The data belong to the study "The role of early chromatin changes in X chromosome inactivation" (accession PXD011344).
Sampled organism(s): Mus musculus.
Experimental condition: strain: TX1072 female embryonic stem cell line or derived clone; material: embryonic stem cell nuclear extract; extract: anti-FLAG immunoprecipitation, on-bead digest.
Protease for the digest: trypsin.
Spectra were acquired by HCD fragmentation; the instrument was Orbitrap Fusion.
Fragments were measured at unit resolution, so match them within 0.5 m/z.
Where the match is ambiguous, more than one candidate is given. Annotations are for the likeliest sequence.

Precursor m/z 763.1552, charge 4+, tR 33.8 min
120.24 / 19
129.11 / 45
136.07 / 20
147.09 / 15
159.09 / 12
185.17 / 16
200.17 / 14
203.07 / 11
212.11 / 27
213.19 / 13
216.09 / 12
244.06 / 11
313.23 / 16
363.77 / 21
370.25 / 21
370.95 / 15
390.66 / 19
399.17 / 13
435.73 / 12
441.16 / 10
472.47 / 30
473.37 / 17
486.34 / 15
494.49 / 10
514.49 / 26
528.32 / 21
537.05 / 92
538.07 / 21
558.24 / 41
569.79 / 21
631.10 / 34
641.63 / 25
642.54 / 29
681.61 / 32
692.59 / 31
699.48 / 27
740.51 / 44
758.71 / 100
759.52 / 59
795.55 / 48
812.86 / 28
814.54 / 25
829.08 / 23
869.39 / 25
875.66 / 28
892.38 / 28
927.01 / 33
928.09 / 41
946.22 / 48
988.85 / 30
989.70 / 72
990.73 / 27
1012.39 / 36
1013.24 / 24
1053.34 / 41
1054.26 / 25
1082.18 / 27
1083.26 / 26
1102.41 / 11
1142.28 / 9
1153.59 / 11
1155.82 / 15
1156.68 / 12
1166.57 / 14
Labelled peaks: y5 642.54, y6(2+) +P 370.25, y8(2+) +GF 472.47, y9(2+) +E 537.05, y18(2+) 1012.39, b8(2+) 435.73, b19(2+) 1053.34, b20(2+) +G 1082.18, b21(2+) +F 1155.82, precursor-H2O(4+) 758.71, Imm-F 120.24
Ranked matches:
1. KNVRDEAGRPVQTPAEIDEGFPLTRPR picked at isotope +1 (0.65)
2. KN(deam)VRDEAGRPVQTPAEIDEGFPLTRPR (0.10)
The 1 Da shift has two readings: isotope or deamidation.